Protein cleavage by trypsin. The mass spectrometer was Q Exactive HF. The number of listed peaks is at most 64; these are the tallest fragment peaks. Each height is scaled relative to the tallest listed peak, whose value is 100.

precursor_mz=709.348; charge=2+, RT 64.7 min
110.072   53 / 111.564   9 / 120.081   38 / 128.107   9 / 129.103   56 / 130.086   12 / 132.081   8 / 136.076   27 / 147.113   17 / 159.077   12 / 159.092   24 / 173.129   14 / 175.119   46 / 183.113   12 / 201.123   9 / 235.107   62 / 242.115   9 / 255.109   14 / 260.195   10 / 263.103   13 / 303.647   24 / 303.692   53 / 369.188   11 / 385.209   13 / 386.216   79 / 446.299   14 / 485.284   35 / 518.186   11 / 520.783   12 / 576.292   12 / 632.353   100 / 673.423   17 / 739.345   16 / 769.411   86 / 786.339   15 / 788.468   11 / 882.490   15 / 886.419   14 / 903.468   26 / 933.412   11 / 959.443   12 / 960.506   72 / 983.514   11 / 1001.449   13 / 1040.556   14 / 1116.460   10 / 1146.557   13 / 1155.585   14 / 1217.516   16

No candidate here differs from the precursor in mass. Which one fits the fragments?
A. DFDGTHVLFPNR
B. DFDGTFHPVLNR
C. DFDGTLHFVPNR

DFDGTLHFVPNR, choice C. b and y ions matched to peaks: 7 for A, 6 for B and 13 for C.

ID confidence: confident
What each peak is:
ion	m/z
imm. H	110.072
imm. F	120.081
internal-GT	159.077
y1	175.119
a2	235.107
b2	263.103
y3-NH3	369.188
y6^2	385.209
y3	386.216
y4	485.284
b5-H2O	518.186
y9^2	520.783
y5	632.353
y6	769.411
b7	786.339
y7	882.490
b8	933.412
y9	1040.556
y10	1155.585